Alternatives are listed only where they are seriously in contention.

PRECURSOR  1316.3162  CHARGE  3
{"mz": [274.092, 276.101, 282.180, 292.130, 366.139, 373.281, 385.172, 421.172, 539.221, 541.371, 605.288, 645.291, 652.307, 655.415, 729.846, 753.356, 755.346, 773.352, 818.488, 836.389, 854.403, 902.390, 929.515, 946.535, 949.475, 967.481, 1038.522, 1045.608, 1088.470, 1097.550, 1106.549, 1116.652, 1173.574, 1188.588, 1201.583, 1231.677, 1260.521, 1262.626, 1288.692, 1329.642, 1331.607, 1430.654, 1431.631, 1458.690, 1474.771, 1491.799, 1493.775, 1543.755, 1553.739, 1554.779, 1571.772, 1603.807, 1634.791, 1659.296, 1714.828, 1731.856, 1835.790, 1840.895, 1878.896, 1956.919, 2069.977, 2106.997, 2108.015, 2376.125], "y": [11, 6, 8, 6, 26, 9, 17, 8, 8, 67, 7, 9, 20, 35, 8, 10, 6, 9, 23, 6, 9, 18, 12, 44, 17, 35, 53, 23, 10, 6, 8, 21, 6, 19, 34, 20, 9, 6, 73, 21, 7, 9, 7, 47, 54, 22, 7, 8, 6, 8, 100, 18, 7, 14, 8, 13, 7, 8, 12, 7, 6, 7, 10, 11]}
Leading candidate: GGASEHITTLAYQELPTADLM[Oxidation]QEWGDAVQYNPAIIK
Confidence: 0.99
Alternatives: none
Chemical formula: C175H268N44O58S; Theoretical neutral mass: 3945.9095 Da; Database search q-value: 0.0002; Protein match: Complement component C8 beta chain (C8B, P07358); Protein positions: 429-464
Peaks accounted for: 276.101: int M[Oxidation]Q, 282.180: int PAI, 292.130: int YQ, 373.281: y3, 385.172: int PTAD, 421.172: int YQE, 539.221: b6, 541.371: y5, 645.291: int PTADLM[Oxidation], 652.307: b7, 655.415: y6, 729.846: b14^2, 753.356: b8, 818.488: y7, 836.389: b9-H2O, 854.403: b9, 929.515: y8-NH3, 946.535: y8, 949.475: b10-H2O, 967.481: b10, 1038.522: b11, 1045.608: y9, 1116.652: y10, 1188.588: y21^2, 1201.583: b12, 1231.677: y11, 1288.692: y12, 1329.642: b13, 1458.690: b14, 1474.771: y13, 1553.739: b15-H2O, 1571.772: b15, 1603.807: y14, 1714.828: y15-NH3, 1731.856: y15, 1840.895: b18, 1878.896: y16, 2106.997: y18, 2108.015: y18+i, 2376.125: y21

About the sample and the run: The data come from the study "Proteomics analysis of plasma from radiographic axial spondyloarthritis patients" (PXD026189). Organism(s): Homo sapiens. Sample conditions: material: depleted plasma; treatment: adalimumab; clinical group: axial spondyloarthritis, responder. The proteins underwent trypsin digestion. MS/MS acquired on Q Exactive HF.